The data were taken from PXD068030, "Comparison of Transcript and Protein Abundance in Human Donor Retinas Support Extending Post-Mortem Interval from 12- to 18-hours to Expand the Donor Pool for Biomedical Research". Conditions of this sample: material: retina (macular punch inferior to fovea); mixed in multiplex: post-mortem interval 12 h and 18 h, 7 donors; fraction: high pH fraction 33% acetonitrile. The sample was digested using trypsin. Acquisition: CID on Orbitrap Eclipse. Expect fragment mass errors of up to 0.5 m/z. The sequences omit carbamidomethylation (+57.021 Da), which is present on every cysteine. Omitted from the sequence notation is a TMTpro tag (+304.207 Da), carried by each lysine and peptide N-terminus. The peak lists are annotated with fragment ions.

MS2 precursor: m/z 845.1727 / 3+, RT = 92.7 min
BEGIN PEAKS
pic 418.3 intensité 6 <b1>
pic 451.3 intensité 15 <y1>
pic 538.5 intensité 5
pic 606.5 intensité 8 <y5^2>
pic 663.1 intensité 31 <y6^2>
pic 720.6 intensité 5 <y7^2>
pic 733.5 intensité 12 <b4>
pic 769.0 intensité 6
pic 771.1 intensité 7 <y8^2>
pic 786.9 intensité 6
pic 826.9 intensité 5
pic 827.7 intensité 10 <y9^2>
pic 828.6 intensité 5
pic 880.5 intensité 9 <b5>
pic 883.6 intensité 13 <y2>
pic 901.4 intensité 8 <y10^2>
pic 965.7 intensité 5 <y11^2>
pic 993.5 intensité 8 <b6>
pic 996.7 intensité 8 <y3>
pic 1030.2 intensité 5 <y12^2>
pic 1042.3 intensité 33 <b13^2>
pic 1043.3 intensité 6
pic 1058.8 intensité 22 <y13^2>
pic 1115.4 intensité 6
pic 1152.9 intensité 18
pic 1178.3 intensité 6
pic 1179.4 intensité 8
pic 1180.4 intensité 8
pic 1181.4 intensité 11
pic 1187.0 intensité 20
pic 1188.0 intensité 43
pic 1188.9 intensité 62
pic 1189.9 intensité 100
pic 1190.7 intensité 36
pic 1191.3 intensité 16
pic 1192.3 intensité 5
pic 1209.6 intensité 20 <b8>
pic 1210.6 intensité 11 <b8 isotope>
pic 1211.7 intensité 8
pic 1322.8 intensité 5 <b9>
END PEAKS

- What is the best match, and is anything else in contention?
  IGEEFLTDLSQLKK - 0.99

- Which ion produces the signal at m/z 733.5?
  Ion b4 is the peak at m/z 733.5: the first 4 residues (IGEE), charge 1+.

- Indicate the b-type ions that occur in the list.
  b1, b4, b5, b6, b8, b9 and b13.

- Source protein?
  Glycogen phosphorylase, brain form (PYGB, P11216), residues 508 to 521.

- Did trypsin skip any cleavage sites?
  The missed-cleavage count is 1, with no cut after K13.